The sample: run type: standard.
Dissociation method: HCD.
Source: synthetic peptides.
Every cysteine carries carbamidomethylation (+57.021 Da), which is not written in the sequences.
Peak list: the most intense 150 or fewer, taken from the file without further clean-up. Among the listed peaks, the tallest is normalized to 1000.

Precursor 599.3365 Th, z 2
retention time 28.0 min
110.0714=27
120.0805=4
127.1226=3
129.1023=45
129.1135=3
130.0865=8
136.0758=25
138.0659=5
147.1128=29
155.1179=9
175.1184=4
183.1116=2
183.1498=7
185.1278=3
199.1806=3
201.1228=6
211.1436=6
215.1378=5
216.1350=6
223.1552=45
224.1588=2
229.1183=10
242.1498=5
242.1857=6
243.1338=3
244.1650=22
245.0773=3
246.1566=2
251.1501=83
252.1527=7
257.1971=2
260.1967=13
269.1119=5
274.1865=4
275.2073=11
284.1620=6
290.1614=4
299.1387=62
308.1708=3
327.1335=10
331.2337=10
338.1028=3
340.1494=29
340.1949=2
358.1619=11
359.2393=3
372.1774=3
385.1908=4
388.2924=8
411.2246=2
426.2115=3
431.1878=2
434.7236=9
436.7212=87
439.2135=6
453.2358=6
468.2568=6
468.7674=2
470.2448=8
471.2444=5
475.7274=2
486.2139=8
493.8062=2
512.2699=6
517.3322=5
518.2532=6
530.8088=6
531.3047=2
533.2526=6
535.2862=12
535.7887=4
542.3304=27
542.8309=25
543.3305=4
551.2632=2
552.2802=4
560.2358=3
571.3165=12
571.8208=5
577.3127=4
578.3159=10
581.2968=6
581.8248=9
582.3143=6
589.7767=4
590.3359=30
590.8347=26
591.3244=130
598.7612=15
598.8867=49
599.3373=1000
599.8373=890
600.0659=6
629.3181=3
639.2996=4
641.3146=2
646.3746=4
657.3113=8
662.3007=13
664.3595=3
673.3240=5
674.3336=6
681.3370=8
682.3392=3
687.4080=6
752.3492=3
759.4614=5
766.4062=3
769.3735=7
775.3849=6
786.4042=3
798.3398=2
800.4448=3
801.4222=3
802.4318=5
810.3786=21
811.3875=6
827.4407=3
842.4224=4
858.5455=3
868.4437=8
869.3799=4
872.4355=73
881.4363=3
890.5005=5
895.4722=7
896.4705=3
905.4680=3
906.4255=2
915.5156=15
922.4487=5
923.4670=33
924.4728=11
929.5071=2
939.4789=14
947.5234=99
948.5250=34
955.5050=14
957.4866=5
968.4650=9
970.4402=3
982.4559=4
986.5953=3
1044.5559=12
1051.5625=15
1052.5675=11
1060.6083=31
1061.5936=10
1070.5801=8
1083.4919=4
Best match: HLGMLEELKK (confidence 99%)
Elemental formula: C53H92N14O15S; Theoretical neutral mass: 1196.6587 Da; Cleavages seen: 9 of 9; Precursor neutral mass: 1196.658 Da
Annotation: 599.3373: prec 2+; 599.8373: prec 2+ iso1; 947.5234: y8; 251.1501: b2; 129.1023: y1-H2O; 223.1552: a2; 948.5250: y8 iso1; 923.4670: b8; 1060.6083: y9; 590.3359: prec-H2O 2+; 147.1128: y1; 110.0714: Imm-H; 590.8347: prec-H2O 2+ iso1; 810.3786: b7; 1051.5625: b9; 275.2073: y2; 924.4728: b8 iso1; 1052.5675: b9 iso1; 388.2924: y3; 130.0865: y1-NH3; 681.3370: b6; 895.4722: a8; 252.1527: b2 iso1; 453.2358: b8-H2O 2+; 439.2135: b4; 530.8088: y9 2+; 811.3875: b7 iso1; 759.4614: y6; 517.3322: y4; 890.5005: y7; 290.1614: b3-H2O; 646.3746: y5; 308.1708: b3; 682.3392: b6 iso1; 372.1774: internal LEE; 896.4705: a8 iso1; 257.1971: y2-H2O; 929.5071: y8-H2O; 224.1588: a2 iso1